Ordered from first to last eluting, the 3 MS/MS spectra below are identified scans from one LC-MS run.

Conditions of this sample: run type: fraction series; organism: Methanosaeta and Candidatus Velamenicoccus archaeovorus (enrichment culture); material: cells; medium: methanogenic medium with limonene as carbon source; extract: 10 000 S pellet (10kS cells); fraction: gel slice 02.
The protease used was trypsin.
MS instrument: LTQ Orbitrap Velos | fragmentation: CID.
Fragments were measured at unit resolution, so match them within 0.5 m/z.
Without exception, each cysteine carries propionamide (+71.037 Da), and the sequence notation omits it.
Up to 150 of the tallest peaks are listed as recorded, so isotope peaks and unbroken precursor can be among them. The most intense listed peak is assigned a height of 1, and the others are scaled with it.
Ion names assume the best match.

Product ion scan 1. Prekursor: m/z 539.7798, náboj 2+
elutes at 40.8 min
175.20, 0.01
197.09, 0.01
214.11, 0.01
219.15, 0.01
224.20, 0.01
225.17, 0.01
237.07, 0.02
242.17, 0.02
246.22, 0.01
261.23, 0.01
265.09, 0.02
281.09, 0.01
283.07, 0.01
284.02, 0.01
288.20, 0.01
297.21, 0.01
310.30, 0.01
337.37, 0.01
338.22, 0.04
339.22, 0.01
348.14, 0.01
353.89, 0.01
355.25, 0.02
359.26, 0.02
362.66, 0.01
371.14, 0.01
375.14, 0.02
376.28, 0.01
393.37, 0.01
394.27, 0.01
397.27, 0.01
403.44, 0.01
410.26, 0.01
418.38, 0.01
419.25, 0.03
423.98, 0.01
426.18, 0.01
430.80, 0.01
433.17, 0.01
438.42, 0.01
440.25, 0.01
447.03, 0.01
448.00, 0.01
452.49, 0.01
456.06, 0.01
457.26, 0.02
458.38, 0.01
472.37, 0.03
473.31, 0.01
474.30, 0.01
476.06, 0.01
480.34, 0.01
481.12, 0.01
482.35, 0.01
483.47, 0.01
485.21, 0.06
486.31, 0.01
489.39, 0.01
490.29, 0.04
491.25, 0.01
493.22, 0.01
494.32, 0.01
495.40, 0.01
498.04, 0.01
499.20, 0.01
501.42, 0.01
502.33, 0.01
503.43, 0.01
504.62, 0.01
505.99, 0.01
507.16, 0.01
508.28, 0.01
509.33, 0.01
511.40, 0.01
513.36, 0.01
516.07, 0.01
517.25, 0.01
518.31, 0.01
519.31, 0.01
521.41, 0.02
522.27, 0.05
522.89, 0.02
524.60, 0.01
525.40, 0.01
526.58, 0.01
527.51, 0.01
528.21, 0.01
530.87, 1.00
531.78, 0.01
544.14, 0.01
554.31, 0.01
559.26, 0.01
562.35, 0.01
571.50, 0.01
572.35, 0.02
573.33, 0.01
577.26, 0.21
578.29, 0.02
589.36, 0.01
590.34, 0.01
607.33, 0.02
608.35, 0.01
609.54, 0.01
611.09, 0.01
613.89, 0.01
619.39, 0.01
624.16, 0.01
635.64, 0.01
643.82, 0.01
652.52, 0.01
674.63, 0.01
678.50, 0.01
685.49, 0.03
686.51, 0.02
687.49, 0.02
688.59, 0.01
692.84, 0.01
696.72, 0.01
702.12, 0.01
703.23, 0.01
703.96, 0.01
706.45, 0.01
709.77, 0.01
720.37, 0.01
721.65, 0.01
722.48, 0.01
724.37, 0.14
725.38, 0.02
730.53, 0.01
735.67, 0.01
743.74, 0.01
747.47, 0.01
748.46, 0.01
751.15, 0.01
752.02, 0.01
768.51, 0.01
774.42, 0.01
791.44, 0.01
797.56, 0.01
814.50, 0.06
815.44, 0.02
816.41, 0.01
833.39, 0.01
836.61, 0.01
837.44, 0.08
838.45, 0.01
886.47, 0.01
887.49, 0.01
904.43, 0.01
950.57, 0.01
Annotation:
ion	m/z
y4	490.29
y5	577.26
y6	724.37
y7	837.44
y7 2+	419.25
b3	355.25
y4-H2O	472.37
b3-NH3	338.22
b4-NH3	485.21
precursor-H2O 2+	530.87
y4-H2O M+1	473.31
b4-NH3 M+1	486.31
y4 M+1	491.25
y5 M+1	578.29
y6 M+1	725.38
y7 M+1	838.45
Candidate: QLLFSDEAR - 0.99

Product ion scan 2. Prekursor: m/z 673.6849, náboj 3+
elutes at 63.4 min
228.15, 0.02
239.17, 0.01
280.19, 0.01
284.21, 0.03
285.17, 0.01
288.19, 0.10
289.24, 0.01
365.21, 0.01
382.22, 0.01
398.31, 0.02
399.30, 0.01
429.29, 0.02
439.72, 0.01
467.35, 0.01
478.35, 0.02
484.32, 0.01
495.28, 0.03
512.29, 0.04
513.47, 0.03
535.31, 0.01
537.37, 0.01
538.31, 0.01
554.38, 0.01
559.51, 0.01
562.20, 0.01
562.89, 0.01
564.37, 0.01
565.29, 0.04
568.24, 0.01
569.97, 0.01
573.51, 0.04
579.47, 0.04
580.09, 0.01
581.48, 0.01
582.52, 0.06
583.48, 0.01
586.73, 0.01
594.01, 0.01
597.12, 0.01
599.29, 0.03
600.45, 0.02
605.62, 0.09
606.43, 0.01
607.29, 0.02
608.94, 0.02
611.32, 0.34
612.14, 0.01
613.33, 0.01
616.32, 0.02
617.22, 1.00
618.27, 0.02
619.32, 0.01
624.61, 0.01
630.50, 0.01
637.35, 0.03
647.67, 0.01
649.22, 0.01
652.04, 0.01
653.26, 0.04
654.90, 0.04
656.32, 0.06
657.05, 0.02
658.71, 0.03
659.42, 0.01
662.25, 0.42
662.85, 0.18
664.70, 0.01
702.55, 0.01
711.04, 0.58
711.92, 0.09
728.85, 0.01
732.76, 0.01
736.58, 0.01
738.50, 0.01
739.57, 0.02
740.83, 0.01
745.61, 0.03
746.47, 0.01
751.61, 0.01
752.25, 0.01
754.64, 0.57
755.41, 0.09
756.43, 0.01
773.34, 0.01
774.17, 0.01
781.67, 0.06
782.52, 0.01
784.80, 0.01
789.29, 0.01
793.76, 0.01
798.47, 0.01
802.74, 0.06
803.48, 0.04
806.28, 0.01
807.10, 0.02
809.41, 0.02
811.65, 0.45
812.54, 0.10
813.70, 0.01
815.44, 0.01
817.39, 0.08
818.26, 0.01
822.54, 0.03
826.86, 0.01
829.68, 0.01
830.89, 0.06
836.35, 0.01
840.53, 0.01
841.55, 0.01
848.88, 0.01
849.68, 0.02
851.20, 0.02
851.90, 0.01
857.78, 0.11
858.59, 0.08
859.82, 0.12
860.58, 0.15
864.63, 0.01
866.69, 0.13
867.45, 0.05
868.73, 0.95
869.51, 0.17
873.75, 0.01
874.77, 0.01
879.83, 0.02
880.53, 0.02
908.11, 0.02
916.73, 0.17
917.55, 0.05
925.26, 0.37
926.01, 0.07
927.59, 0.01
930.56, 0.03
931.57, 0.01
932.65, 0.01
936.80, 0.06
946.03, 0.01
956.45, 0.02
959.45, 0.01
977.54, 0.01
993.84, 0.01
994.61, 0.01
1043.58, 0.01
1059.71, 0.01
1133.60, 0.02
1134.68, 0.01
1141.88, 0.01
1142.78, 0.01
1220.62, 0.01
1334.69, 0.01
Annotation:
ion	m/z
y2	288.19
y10 2+	605.62
y11 2+	662.25
y12 2+	711.04
y13 2+	754.64
y14 2+	811.65
y15 2+	868.73
y15 3+	579.47
y16 2+	925.26
y16 3+	617.22
b3	284.21
b4	398.31
b5	512.29
b6	599.29
b16 2+	866.69
y5-H2O	656.32
y6-H2O	803.48
y7-H2O	860.58
b5-NH3	495.28
b16-H2O 2+ or b16-NH3 2+	857.78
y15-H2O 2+ or y15-NH3 2+	859.82
b6 M+1	600.45
Candidate: GILNNSPNAIFGFDRDLR - 0.99

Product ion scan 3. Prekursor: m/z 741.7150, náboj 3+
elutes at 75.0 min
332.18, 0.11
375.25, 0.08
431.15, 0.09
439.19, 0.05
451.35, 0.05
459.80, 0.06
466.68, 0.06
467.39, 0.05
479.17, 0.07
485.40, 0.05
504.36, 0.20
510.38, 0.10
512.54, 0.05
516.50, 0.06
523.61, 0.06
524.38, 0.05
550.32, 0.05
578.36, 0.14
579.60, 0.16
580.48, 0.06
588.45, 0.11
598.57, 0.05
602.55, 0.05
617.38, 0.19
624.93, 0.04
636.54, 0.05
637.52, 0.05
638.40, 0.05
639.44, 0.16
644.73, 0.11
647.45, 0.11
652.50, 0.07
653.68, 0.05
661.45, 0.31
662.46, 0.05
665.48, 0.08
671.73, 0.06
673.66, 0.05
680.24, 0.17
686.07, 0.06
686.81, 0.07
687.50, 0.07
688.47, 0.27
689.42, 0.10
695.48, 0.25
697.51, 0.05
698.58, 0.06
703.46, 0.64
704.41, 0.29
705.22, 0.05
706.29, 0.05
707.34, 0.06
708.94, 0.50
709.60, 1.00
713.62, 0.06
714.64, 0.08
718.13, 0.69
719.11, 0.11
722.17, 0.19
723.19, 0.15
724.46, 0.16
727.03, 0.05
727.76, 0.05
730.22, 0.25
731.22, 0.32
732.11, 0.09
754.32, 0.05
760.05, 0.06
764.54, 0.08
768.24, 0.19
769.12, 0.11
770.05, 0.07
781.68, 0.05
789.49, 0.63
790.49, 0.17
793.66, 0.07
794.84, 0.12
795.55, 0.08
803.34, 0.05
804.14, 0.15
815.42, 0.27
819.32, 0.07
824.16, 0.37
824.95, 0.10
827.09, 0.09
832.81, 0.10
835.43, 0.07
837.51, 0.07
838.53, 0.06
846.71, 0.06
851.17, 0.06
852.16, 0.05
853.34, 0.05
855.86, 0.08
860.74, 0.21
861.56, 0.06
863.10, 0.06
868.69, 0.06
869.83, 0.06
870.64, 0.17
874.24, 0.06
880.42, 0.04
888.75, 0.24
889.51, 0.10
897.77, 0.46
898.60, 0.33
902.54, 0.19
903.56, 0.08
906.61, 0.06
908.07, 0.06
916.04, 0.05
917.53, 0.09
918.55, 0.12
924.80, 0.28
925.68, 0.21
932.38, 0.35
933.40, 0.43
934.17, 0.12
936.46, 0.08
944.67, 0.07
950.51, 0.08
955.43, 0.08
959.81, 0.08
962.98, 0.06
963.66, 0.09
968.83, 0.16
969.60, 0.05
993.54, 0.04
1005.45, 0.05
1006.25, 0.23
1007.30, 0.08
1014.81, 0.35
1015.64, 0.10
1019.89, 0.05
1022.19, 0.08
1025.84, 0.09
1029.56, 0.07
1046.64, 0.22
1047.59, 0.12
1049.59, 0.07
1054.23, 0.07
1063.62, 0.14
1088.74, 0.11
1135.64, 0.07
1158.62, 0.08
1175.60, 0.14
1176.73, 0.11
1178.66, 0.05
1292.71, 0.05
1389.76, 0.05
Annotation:
ion	m/z
y3	375.25
y4	504.36
y5	617.38
y6	688.47
y7	789.49
y8	902.54
y9	1088.74
b7	837.51
b8	950.51
b10	1135.64
b11 2+	661.45
b12 2+	718.13
b14 2+	804.14
b15 2+	860.74
b8-NH3	933.40
b12-H2O 2+	708.94
b17 2+ or y16 2+	968.83
y6 M+1	689.42
y7 M+1	790.49
y8 M+1	903.56
Candidate: SAKYEEELGQWITAIESIR - 0.99